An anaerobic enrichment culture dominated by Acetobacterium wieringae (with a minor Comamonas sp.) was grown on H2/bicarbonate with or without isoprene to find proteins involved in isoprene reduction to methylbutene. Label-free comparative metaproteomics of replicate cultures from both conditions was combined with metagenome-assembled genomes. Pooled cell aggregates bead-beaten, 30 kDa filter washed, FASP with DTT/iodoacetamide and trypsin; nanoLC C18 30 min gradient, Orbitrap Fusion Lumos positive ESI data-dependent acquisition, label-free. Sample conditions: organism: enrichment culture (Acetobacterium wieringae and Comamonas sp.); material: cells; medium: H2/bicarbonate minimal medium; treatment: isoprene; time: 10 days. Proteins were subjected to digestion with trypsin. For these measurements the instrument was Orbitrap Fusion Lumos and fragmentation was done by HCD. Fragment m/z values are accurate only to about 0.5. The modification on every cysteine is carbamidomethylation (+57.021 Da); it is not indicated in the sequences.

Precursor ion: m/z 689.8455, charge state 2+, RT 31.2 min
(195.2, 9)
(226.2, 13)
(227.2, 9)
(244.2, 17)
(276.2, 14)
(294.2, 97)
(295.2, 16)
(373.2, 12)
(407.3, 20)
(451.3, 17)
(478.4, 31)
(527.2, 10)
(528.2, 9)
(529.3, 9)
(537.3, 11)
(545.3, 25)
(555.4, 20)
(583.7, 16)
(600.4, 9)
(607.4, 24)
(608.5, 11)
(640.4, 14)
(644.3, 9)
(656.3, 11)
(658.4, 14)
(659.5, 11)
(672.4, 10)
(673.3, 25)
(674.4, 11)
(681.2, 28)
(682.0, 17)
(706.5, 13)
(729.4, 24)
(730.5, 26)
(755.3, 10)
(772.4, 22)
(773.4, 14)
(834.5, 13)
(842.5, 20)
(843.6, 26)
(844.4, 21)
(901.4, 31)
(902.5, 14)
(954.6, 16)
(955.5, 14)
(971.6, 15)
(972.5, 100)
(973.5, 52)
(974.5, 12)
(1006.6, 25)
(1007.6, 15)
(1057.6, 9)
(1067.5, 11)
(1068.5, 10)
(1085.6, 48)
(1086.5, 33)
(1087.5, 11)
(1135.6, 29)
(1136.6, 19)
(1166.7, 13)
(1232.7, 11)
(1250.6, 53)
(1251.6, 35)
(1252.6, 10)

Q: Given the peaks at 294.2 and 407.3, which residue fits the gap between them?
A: Spacing 113.1 -> leucine or isoleucine (L/I), residue mass 113.1.

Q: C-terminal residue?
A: Lysine, K.

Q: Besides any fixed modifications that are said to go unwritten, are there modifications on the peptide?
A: No.

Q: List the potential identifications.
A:
1. KDEGDQVEAIFK | 99%

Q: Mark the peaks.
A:
294.2,y2 +FK
407.3,y3 +I
478.4,y4 +A
607.4,y5 +E
706.5,y6 +V
834.5,y7 +Q
1006.6,y9 +GD
1135.6,y10 +E
1250.6,y11 +D
244.2,b2 +KD
373.2,b3 +E
545.3,b5 +GD
673.3,b6 +Q
772.4,b7 +V
901.4,b8 +E
972.5,b9 +A
1085.6,b10 +I
1232.7,b11 +F
276.2,y2-H2O
226.2,b2-H2O
527.2,b5-H2O
656.3,b6-NH3
755.3,b7-NH3
1067.5,b10-H2O
1057.6,a10
608.5,y5 M+1
674.4,b6 M+1
773.4,b7 M+1
902.5,b8 M+1
973.5,b9 M+1
1007.6,y9 M+1
1086.5,b10 M+1
1136.6,y10 M+1
1251.6,y11 M+1

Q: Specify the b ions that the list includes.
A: b2, b3, b5, b6, b7, b8, b9, b10 and b11.

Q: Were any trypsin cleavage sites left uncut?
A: 1 (after K1).

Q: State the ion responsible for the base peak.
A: It is b9 at m/z 972.5: the first 9 residues (KDEGDQVEA), charge 1+.

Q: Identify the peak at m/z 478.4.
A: Peak m/z 478.4 -> y4: the last 4 residues (AIFK), charge 1+.